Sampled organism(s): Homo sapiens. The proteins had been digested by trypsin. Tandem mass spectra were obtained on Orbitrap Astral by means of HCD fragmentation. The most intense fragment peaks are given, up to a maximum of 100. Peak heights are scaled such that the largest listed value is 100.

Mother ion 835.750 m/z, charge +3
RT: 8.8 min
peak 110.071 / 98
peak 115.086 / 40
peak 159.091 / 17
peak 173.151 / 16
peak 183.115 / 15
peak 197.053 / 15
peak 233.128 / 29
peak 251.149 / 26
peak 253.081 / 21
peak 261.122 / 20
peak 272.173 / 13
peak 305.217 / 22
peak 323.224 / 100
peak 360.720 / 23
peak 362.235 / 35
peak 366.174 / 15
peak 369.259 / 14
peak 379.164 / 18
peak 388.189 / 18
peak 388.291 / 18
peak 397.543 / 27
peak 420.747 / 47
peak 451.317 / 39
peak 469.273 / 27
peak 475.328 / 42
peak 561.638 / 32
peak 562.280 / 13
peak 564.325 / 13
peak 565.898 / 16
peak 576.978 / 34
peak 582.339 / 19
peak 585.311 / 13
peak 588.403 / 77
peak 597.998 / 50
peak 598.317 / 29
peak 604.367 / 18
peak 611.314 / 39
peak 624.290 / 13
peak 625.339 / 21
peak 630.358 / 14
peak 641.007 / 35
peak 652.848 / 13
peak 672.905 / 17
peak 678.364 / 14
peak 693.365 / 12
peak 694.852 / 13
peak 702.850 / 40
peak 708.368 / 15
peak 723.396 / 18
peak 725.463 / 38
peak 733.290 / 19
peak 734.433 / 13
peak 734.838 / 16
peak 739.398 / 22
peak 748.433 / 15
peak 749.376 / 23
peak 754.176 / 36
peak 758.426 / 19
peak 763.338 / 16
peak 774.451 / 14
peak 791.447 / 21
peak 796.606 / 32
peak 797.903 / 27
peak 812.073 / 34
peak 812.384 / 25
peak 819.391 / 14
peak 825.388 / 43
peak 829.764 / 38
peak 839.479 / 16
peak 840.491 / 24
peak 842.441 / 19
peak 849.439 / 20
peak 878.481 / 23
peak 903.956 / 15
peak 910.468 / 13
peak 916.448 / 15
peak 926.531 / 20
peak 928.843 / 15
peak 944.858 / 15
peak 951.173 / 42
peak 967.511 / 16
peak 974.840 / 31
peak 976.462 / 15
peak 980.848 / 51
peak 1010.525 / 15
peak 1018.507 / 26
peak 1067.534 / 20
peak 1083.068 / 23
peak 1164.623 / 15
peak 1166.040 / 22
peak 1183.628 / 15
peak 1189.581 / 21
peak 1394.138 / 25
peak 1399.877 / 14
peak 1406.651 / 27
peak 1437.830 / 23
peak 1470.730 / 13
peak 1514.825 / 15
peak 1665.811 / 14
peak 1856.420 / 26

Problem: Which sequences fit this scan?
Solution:
- [TMTpro]-GIIHDPYSEFMVEEHELR - 99%

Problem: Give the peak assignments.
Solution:
m/z 110.07: imm(H)
m/z 588.40: b3
m/z 420.75: b5++
m/z 475.33: b2
m/z 829.76: parent-H2O+++
m/z 725.46: b4
m/z 362.24: b1
m/z 469.27: b6++
m/z 797.90: b11++
m/z 812.38: y6
m/z 840.49: b5
m/z 1189.58: y9
m/z 366.17: int(IHD)
m/z 976.46: b14++
m/z 585.31: b8-H2O++

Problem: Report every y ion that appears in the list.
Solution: y6 and y9.